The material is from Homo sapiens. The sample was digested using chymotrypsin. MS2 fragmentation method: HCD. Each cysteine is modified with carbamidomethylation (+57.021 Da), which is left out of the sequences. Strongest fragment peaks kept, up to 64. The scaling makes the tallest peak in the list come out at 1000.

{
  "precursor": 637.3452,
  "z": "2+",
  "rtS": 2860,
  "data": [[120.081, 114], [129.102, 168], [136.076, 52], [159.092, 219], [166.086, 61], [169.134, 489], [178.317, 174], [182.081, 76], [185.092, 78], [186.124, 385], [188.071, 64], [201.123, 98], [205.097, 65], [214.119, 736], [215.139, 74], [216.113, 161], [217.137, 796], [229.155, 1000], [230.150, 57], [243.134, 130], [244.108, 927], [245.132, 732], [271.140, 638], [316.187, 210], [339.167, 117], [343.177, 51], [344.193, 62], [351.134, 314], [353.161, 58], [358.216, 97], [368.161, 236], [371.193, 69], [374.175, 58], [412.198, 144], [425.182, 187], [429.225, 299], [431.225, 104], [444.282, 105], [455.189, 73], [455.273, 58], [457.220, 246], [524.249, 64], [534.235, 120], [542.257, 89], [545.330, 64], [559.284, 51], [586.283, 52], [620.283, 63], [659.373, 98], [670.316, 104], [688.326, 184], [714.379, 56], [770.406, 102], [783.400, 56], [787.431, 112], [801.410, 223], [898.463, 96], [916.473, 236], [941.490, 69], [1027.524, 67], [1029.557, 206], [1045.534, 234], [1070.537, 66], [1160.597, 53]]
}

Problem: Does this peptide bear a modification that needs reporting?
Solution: No, nothing to report.

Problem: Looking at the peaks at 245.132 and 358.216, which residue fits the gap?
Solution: Gap 113.084: leucine or isoleucine (L/I), residue mass 113.084.

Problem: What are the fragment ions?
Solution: {"y2+ +PL": 229.155, "y3+ +S": 316.187, "y4+ +K": 444.282, "y5+ +T": 545.330, "y6+ +N": 659.373, "y7+ +Q": 787.431, "y8+ +E": 916.473, "y9+ +I": 1029.557, "y10+ +M": 1160.597, "b2+ +LM": 245.132, "b3+ +I": 358.216, "b9+": 1045.534, "y7-NH3+": 770.406, "y8-H2O+": 898.463, "b9-H2O+": 1027.524, "a2+": 217.137, "int(NTK)": 344.193, "int(IEQ)": 371.193, "int(MIE)": 374.175, "int(NTKS)": 431.225}

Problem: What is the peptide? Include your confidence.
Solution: LMIEQNTKSPL
Estimated confidence: confident

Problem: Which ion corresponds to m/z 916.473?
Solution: m/z 916.473 is assigned as y8+, that is, the last 8 residues (EQNTKSPL), charge 1+.

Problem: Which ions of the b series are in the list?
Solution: b2, b3 and b9.

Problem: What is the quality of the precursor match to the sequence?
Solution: Taking 637.3447 as the calculated m/z, the error equals +0.8 ppm.

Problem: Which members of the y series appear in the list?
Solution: y2, y3, y4, y5, y6, y7, y8, y9 and y10.